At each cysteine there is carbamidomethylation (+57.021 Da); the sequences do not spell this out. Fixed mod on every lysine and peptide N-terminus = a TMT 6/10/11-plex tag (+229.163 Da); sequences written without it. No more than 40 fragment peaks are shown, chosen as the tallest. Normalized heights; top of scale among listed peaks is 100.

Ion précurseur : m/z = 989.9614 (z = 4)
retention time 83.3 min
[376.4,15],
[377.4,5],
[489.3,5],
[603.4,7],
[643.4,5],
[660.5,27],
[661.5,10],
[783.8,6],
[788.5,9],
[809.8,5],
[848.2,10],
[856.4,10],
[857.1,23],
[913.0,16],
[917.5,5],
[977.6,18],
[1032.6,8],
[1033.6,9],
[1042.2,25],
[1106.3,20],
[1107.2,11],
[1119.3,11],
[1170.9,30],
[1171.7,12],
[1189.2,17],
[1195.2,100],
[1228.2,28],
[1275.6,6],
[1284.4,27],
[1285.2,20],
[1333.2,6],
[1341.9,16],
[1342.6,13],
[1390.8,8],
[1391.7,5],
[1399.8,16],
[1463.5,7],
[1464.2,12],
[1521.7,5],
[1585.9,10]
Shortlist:
  KFVEEEDDDEEEEEENLDDQDEQGNLK, probability 0.99
PTMs: only the fixed ones | Theoretical neutral mass: 3955.8063 Da | Mass error: +2.6 ppm | Matched intensity: 39% | Bonds covered: 13 of 26 | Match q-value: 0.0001 | Protein: Transcription elongation factor SPT6 (SUPT6H, Q7KZ85) | Protein positions: 29-55 | Organism: Homo sapiens | Stretches of unproven order: K1-D9, N16-L17, D19-Q20
Fragment assignments:
376.4: y_1
377.4: y_1 M+1
489.3: y_2
603.4: y_3
643.4: y_4-NH3
660.5: y_4
661.5: y_4 M+1
783.8: b_9++
788.5: y_5
809.8: y_12++
848.2: b_10++
917.5: y_6
1032.6: y_7
1106.3: b_14++
1170.9: b_15++
1275.6: y_9
1284.4: b_17++
1341.9: b_18++
1390.8: y_10
1391.7: y_10 M+1
1463.5: b_20++

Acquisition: Derived from Homo sapiens. Recorded for this sample: run type: fraction series; strain: Jurkat; material: cells; health: T-cell acute lymphoblastic leukemia cell line; time: 4 hours; tmt channels: vehicle (DMSO) x3, ALV1 1 µM, ALV2 1 µM; fraction: 11. Digest: trypsin. The measurements used Orbitrap Fusion Lumos as the mass spectrometer and CID for fragmentation. Fragment masses are of low resolution, good to about 0.5 m/z.